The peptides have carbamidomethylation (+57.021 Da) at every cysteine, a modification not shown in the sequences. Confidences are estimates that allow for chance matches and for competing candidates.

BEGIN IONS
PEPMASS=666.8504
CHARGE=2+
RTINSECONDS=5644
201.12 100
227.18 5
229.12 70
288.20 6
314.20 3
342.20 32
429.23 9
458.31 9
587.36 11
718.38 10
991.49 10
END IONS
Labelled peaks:
y2: 288.20
y4: 458.31
y5: 587.36
y6: 718.38
y8: 991.49
b2: 229.12
b3: 342.20
b4: 429.23
a2: 201.12
a3: 314.20
Peptide call: DLLSWMEGIIR (0.99)
Modified residues: none | Elemental formula: C60H97N15O17S | Matched intensity: 98% | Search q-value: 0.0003 | Protein match: Spectrin beta chain (SPTB, A0ABI8ABE0) | Position in protein: 1914-1924 | Taxon: Felis catus | Precursor neutral mass: 1331.686 Da

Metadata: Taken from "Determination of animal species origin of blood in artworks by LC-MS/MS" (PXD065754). The proteins underwent trypsin digestion. Analysis was carried out on timsTOF HT.